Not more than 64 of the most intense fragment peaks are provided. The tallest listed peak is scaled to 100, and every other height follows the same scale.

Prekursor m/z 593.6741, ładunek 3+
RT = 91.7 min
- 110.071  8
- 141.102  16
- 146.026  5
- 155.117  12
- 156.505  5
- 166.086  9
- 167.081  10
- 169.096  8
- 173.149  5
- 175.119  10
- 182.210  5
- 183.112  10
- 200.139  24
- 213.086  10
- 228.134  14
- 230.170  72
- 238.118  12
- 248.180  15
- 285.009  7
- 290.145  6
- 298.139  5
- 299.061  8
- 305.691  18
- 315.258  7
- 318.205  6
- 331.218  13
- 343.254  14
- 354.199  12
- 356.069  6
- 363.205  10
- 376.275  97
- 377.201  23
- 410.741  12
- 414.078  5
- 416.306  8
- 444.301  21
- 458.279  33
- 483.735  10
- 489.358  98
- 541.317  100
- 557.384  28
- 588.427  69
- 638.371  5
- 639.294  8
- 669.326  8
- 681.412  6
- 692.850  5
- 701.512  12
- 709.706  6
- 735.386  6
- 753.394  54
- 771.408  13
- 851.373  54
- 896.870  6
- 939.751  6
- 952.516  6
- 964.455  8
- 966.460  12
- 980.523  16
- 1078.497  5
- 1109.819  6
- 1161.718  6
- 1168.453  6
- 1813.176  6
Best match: (+229.16)-LDT(+79.97)PDINIVLK(+229.16) - confident, 99%
Calculated monoisotopic mass: 1777.9996 Da
Error: +0.5 ppm
Explained intensity: 62%
Bonds covered: 9 of 10
Protein: NK-tumor recognition protein (NKTR, P30414)
Protein positions: 1153-1163
Measured neutral mass: 1778.000 Da
Order taken from the database: P4-D5
Assignments: 200.139: internal-IN-CO; 213.086: internal-PD; 228.134: internal-IN; 230.170: intact tag; 315.258: a1; 343.254: b1; 376.275: y1; 458.279: b2; 489.358: y2; 541.317: b3-H3PO4; 588.427: y3; 638.371: b4-H3PO4; 639.294: b3; 701.512: y4; 753.394: b5-H3PO4; 851.373: b5; 964.455: b6; 980.523: b7-H3PO4; 1078.497: b7

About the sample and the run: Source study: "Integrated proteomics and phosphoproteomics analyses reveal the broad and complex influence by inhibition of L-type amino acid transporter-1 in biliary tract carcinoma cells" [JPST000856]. Sample source (organism): Homo sapiens. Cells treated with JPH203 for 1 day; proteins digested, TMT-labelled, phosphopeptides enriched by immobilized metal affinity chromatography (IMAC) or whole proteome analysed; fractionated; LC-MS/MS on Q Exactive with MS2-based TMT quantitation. Recorded for this sample: strain: HuCCT1; material: biliary tract cancer cells; extract: IMAC phosphopeptide enrichment. Protease used: trypsin. The mass spectrometer was Q Exactive.